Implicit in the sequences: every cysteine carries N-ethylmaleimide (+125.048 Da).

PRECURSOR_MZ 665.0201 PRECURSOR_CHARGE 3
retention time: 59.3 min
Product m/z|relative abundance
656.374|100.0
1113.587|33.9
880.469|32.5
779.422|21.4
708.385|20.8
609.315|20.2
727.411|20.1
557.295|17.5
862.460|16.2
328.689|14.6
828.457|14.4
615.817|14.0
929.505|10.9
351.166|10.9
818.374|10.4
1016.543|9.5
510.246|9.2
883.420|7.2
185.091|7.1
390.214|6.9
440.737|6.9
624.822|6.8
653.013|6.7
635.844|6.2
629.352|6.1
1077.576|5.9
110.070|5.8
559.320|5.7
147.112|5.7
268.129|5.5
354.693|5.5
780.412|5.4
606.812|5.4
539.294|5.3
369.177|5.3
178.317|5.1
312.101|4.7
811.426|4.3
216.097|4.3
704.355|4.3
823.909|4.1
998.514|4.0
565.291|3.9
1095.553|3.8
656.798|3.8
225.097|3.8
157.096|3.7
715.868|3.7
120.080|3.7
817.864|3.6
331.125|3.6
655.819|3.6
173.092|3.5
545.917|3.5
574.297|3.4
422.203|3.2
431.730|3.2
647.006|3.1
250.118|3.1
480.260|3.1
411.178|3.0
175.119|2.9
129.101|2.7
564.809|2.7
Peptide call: HSWVVVATPSTTAPSSPLR, very strong
Formula: C89H141N25O27
Theoretical neutral mass: 1992.0429 Da
Explained intensity: 71%
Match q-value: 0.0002
Ion assignments: H immonium 110.070, int PS-CO 157.096, int AT 173.092, y1 175.119, int PS 185.091, b2 225.097, y6++ 328.689, b6++ 354.693, int PSSP 369.177, b7++ 390.214, b3 411.178, b8-H2O++ 431.730, b8++ 440.737, b9-H2O++ 480.260, b4 510.246, y11++ 557.295, y5 559.320, b11-H2O++ 574.297, b5 609.315, b12-H2O++ 624.822, y6 656.374, b6 708.385, y7 727.411, b7 779.422, y8-NH3 811.426, y8 828.457, b8-H2O 862.460, b8 880.469, y9 929.505, y10 1016.543, y11 1113.587

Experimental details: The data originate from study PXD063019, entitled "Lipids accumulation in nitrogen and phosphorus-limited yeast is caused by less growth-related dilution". Species listed for the study: Yarrowia lipolytica and Rhodotorula toruloides. Cryomilled cells lysed in SDS, reduced, NEM-alkylated, methanol-chloroform precipitated, UPS2 spiked, LysC/trypsin digested, medium-pH reverse-phase fractionated into 24 fractions; label-free DDA on nLC-1200 with Orbitrap Fusion Lumos, 90-min gradient. Sample conditions: strain: IFO0880; material: cells; method: label-free data-dependent acquisition, Orbitrap Fusion Lumos. The proteins underwent trypsin digestion. Spectra were acquired by HCD fragmentation.